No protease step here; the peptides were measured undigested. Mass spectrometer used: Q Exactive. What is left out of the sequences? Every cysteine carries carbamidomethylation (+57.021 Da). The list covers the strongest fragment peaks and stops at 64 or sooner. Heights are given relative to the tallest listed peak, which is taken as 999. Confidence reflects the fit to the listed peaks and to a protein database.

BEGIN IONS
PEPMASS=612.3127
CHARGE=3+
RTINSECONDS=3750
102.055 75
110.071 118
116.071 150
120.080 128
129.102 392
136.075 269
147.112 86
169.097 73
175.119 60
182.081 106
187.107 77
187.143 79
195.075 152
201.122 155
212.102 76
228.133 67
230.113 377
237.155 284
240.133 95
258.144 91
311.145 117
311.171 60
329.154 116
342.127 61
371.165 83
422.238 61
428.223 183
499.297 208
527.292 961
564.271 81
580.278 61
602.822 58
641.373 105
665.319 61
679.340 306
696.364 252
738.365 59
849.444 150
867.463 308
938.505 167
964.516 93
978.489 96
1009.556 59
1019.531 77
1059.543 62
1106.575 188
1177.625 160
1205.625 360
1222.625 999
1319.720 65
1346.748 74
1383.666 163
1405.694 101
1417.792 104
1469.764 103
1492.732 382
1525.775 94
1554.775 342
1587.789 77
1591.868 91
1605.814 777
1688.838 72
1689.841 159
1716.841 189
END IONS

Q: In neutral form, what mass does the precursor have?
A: Taking the proton mass 1.00728 off the m/z and then multiplying by 3 gives 1833.916 Da.

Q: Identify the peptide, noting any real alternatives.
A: TQLSNNAKEAVEQFQK
Reliability: secure, 99%

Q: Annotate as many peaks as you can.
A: 147.112 (y1); 422.238 (y3); 679.340 (y5); 849.444 (y7); 978.489 (y8); 1106.575 (y9); 1177.625 (y10); 1405.694 (y12); 1492.732 (y13); 1605.814 (y14); 230.113 (b2); 1688.838 (b15); 129.102 (y1-H2O); 258.144 (y2-NH3); 738.365 (y13-NH3++); 1587.789 (y14-H2O); 1716.841 (y15-NH3); 212.102 (b2-H2O); 428.223 (NNAK internal); 102.055 (E immonium); 120.080 (F immonium)

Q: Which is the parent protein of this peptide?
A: Apolipoprotein A-IV (Apoa4, P06728), residues 36 to 51.

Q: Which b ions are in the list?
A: b2 and b15.

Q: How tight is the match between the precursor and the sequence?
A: m/z calculated: 612.3146. Resulting error: -3.2 ppm.